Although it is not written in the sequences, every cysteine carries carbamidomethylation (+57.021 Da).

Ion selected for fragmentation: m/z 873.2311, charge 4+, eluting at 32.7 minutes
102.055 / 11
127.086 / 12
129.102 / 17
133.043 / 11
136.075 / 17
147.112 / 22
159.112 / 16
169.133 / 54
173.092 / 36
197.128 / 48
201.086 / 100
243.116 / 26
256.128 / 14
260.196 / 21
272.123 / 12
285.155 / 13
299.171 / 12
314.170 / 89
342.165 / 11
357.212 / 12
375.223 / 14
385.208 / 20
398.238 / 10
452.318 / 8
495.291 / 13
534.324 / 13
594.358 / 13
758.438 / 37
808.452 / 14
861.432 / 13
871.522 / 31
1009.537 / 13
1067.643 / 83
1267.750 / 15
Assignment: AELAPDGQGATLRIPITCTASVSLPVIGQVVDLK
Chance of being right: 0.90
Molecular formula: C153H261N41O49S
Monoisotopic mass: 3488.8913 Da
Intensity explained: 82%
Bonds covered: 10 of 33
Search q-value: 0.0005
Ions assigned:
102.055 / 11 = E immonium
127.086 / 12 = unassigned
129.102 / 17 = y1-H2O
133.043 / 11 = C(cam) immonium
136.075 / 17 = unassigned
147.112 / 22 = y1
159.112 / 16 = unassigned
169.133 / 54 = internal PV-CO
173.092 / 36 = a2
197.128 / 48 = internal PV
201.086 / 100 = b2
243.116 / 26 = unassigned
256.128 / 14 = unassigned
260.196 / 21 = y2
272.123 / 12 = unassigned
285.155 / 13 = internal GQV
299.171 / 12 = internal IGQ
314.170 / 89 = b3
342.165 / 11 = unassigned
357.212 / 12 = y3-H2O
375.223 / 14 = y3
385.208 / 20 = b4
398.238 / 10 = internal VIGQ
452.318 / 8 = unassigned
495.291 / 13 = internal PVIGQ
534.324 / 13 = y10 2+
594.358 / 13 = internal PVIGQV
758.438 / 37 = y7
808.452 / 14 = unassigned
861.432 / 13 = unassigned
871.522 / 31 = y8
1009.537 / 13 = unassigned
1067.643 / 83 = y10
1267.750 / 15 = y12

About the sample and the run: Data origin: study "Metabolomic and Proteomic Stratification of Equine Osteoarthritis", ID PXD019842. The sample was taken from Equus caballus. Sample details: material: synovial fluid; extract: ProteoMiner depleted. The digestion used trypsin. Tandem mass spectra were obtained on Q Exactive.